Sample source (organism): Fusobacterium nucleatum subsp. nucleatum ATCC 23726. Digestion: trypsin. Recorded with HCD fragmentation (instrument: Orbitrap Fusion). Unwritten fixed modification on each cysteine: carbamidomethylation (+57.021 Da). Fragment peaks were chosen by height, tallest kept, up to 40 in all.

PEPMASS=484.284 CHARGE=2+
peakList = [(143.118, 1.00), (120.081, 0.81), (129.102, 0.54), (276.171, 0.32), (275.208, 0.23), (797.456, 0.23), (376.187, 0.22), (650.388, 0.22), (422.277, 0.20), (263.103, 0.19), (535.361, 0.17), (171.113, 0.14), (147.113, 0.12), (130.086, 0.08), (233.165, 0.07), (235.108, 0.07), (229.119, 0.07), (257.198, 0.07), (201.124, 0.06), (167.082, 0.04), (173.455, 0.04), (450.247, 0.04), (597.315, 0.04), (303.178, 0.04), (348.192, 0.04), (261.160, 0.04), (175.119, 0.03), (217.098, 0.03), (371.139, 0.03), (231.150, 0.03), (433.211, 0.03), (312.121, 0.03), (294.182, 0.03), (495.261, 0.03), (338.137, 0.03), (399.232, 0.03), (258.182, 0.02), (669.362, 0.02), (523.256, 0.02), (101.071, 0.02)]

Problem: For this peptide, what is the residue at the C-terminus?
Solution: Residue: lysine (K).

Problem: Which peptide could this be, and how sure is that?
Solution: GLFDIFKK
Reliability: 99%

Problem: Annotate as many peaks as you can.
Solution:
143.118  a_2
120.081  imm. F
129.102  y_1-18
276.171  FK internal
275.208  y_2
797.456  y_6
376.187  LFD internal
650.388  y_5
422.277  y_3
263.103  FD internal
535.361  y_4
171.113  b_2
147.113  y_1
130.086  y_1-17
233.165  LF-28 internal
235.108  FD-28 internal
229.119  DI internal
257.198  y_2-18
201.124  DI-28 internal
261.160  LF internal
433.211  b_4
399.232  y_6(2+)
258.182  y_2-17
523.256  FDIF internal